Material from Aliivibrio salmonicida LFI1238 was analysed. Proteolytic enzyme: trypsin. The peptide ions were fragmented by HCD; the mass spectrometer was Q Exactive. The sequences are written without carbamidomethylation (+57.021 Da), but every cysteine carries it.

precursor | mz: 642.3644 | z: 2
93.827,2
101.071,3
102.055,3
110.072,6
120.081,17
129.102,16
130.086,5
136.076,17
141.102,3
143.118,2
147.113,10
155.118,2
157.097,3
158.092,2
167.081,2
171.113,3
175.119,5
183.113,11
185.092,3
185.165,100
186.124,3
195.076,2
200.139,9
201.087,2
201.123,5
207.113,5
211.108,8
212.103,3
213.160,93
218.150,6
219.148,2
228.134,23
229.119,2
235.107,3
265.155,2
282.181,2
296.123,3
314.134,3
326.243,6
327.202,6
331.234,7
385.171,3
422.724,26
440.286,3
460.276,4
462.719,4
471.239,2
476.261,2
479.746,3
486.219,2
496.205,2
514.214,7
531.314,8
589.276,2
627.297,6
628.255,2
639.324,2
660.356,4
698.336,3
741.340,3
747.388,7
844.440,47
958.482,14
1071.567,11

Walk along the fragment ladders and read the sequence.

In neutral form, the 2+ precursor at m/z 642.3644 has a mass of 1282.714 Da.

The y series goes from the C-terminus, and its starting value is water plus a proton (19.018):
y1 147.113: +128.095 = K
y2 218.150: +71.037 = A
y3 331.234: +113.084 = L/I
y4 460.276: +129.042 = E
y5 531.314: +71.038 = A
y6 660.356: +129.042 = E
y7 747.388: +87.032 = S
y8 844.440: +97.052 = P
y9 958.482: +114.042 = N
y10 1071.567: +113.085 = L/I
How far from the last y ion to MH+? 212.15 = tentatively L/I + V, order unknown

b series, read from the N-terminus, beginning at a proton (1.007):
b2 213.160: +212.153 = tentatively L/I + V, order unknown
b3 326.243: +113.083 = L/I
b4 440.286: +114.043 = N

These singly charged ions give only part of the sequence: <gap 212.153>LNPSEAELAK. L = Leu or Ile.

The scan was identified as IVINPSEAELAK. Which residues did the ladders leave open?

212.153 Da is IV, whose residues add up to 212.152.
Total: 1282.713 Da calculated, 1282.714 Da from the precursor.

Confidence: 99%
What each peak is: 102.055 -> imm(E), 129.102 -> y1-H2O, 130.086 -> y1-NH3, 147.113 -> y1, 157.097 -> int. PS-CO, 167.081 -> int. PS-H2O, 185.092 -> int. PS, 185.165 -> a2, 200.139 -> y2-H2O, 201.087 -> int. EA, 201.123 -> y2-NH3, 212.103 -> int. NP, 213.160 -> b2, 218.150 -> y2, 228.134 -> int. IN, 296.123 -> int. PSE-H2O, 314.134 -> int. PSE, 326.243 -> b3, 327.202 -> int. VIN, 331.234 -> y3, 385.171 -> int. PSEA, 422.724 -> y8(2+), 440.286 -> b4, 460.276 -> y4, 479.746 -> y9(2+), 514.214 -> int. PSEAE, 531.314 -> y5, 627.297 -> int. PSEAEL, 660.356 -> y6, 747.388 -> y7, 844.440 -> y8, 958.482 -> y9, 1071.567 -> y10